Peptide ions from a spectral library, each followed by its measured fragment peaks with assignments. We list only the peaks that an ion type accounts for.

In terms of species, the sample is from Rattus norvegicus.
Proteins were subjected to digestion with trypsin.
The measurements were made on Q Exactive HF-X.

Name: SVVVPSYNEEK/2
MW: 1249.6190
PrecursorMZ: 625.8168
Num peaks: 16
258.140 72 y2-H2O
276.160 56 y2
286.180 894 b3
387.190 48 y3-H2O
405.200 47 y3
433.700 261 y7++
462.200 59 int(PSYN)
519.240 111 y4
591.240 115 int(PSYNE)
682.300 104 y5
769.340 117 y6
848.380 59 y7-H2O
849.360 71 y7-NH3
866.390 999 y7
965.460 187 y8
1064.520 106 y9
ID confidence: 99%

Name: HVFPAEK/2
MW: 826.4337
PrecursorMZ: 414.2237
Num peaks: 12
209.140 999 a2
237.130 797 b2
258.150 344 y2-H2O
276.160 141 y2
298.140 222 int(PAE)
366.190 715 b3-H2O
384.200 596 b3
444.240 566 y4
552.290 113 b5
573.310 145 y5-H2O
591.320 352 y5
690.370 181 y6
ID confidence: 95%

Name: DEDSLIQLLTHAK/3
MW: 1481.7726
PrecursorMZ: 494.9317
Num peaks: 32
201.120 132 y2-NH3
217.080 999 a2
218.150 149 y2
242.150 201 int(IQ)
245.080 503 b2
298.140 511 int(DSL-H2O)
310.150 105 int(THA)
316.150 275 int(DSL)
332.110 45 a3
334.190 42 int(LTH-H2O)
337.200 51 y3-H2O
342.090 76 b3-H2O
352.200 82 int(LTH)
355.210 385 y3
360.100 160 b3
396.740 144 y7-H2O++
397.230 206 y7-NH3++
429.130 314 b4-H2O
447.130 162 b4
456.260 511 y4
462.290 54 y8++
465.280 49 int(LLTH)
542.210 184 b5-H2O
551.330 68 y5-H2O
560.220 134 b5
562.340 42 y10++
569.340 566 y5
682.420 655 y6
792.480 130 y7-H2O
793.460 461 y7-NH3
810.480 480 y7
923.570 240 y8
ID confidence: 99%